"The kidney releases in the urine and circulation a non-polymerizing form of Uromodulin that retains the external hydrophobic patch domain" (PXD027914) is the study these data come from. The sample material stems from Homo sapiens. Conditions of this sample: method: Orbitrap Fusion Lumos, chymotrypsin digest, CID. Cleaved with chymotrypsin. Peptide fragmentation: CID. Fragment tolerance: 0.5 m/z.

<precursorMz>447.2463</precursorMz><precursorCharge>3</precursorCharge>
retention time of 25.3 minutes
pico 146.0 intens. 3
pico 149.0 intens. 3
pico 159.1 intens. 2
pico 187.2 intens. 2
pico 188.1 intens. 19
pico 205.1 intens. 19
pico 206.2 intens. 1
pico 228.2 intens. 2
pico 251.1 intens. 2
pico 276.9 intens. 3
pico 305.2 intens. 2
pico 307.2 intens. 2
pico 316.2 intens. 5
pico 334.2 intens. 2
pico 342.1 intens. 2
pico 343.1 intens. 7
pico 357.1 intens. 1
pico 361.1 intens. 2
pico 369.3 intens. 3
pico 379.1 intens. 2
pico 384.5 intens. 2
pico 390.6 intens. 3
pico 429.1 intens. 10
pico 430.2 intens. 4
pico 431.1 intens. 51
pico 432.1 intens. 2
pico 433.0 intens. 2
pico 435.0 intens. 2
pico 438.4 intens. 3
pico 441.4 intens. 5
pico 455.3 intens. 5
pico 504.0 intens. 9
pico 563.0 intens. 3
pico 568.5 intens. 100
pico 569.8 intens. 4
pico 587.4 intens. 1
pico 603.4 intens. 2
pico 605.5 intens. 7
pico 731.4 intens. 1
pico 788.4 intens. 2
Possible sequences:
* VRQAPGQRLEW (99%)
Precursor error: +1.0 ppm | Protein: Immunoglobulin heavy variable 1-3 (IGHV1-3, A0A0C4DH29) | Residues: 56-66 | Precursor neutral mass: 1338.717 Da | Residues the ladder does not order: V1-A4, R8-L9
Fragment assignments:
188.1  y1-NH3
205.1  y1
276.9  b5++
305.2  b6++
316.2  y2-H2O
369.3  b7++
429.1  y3-H2O
441.4  prec-H2O+++
455.3  b4
504.0  b9++
568.5  b10++